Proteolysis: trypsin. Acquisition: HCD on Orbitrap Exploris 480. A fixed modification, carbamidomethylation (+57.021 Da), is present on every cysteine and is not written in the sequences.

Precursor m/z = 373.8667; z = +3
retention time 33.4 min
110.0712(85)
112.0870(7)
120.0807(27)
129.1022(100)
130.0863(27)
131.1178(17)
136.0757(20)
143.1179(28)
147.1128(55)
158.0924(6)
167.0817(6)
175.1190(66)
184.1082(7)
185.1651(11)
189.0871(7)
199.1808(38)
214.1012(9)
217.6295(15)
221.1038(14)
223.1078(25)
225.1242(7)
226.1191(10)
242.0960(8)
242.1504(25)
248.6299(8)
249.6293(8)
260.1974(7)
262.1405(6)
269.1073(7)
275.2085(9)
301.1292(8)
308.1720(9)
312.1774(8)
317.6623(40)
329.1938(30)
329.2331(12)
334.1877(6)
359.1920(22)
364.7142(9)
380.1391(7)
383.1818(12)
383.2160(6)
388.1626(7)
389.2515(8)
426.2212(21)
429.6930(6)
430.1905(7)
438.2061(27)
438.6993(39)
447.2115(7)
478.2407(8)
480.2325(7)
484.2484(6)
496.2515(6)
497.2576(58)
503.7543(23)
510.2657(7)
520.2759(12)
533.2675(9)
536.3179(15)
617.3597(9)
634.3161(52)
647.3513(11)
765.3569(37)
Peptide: ILQMHANHR
Probability correct: 99%
Molecular formula: C47H78N18O12S | Bonds covered: 8 of 8
Ion assignments:
110.0712(85) = H immonium
112.0870(7) = R-NH3 immonium
120.0807(27) = ?
129.1022(100) = ?
130.0863(27) = ?
131.1178(17) = ?
136.0757(20) = ?
143.1179(28) = ?
147.1128(55) = ?
158.0924(6) = y1-NH3
167.0817(6) = ?
175.1190(66) = y1
184.1082(7) = ?
185.1651(11) = ?
189.0871(7) = ?
199.1808(38) = a2
214.1012(9) = ?
217.6295(15) = ?
221.1038(14) = ?
223.1078(25) = ?
225.1242(7) = ?
226.1191(10) = ?
242.0960(8) = ?
242.1504(25) = LQ internal
248.6299(8) = ?
249.6293(8) = ?
260.1974(7) = ?
262.1405(6) = ?
269.1073(7) = MH internal
275.2085(9) = ?
301.1292(8) = ?
308.1720(9) = ?
312.1774(8) = y2
317.6623(40) = y5(2+)
329.1938(30) = ?
329.2331(12) = ?
334.1877(6) = ?
359.1920(22) = ?
364.7142(9) = ?
380.1391(7) = ?
383.1818(12) = y6(2+)
383.2160(6) = ?
388.1626(7) = ?
389.2515(8) = ?
426.2212(21) = y3
429.6930(6) = ?
430.1905(7) = ?
438.2061(27) = ?
438.6993(39) = y7-NH3(2+)
447.2115(7) = y7(2+)
478.2407(8) = ?
480.2325(7) = y4-NH3
484.2484(6) = ?
496.2515(6) = ?
497.2576(58) = y4
503.7543(23) = y8(2+)
510.2657(7) = ?
520.2759(12) = ?
533.2675(9) = ?
536.3179(15) = ?
617.3597(9) = ?
634.3161(52) = y5
647.3513(11) = ?
765.3569(37) = y6